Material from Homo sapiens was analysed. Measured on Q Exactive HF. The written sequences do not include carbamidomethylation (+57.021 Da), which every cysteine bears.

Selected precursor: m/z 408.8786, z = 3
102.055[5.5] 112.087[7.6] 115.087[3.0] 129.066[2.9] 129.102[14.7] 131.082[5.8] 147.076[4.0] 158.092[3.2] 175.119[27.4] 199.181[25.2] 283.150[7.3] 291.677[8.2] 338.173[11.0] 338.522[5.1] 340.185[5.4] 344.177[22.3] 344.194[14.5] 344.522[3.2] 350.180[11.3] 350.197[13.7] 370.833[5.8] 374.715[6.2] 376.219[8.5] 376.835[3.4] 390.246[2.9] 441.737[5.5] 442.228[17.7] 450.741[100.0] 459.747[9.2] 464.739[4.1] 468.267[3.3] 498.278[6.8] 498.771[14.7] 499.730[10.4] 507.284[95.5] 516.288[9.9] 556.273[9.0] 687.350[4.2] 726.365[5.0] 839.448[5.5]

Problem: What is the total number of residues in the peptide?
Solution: It contains 10 residues.

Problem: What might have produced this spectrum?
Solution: {"LLGRNS(ph)NSKR": 0.90, "LLGRNSNS(ph)KR": 0.05}
Too few site-determining ions to place the modification firmly.

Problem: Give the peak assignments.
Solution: 450.741 -> y(8)-H3PO4^2, 507.284 -> y(9)-H3PO4^2, 175.119 -> y(1), 199.181 -> a(2), 344.177 -> y(6)-H3PO4^2, 499.730 -> y(8)^2, 556.273 -> y(9)^2, 376.219 -> p-H3PO4^3, 112.087 -> Imm-R-NH3, 687.350 -> y(6)-H3PO4, 158.092 -> y(1)-NH3, 390.246 -> y(3)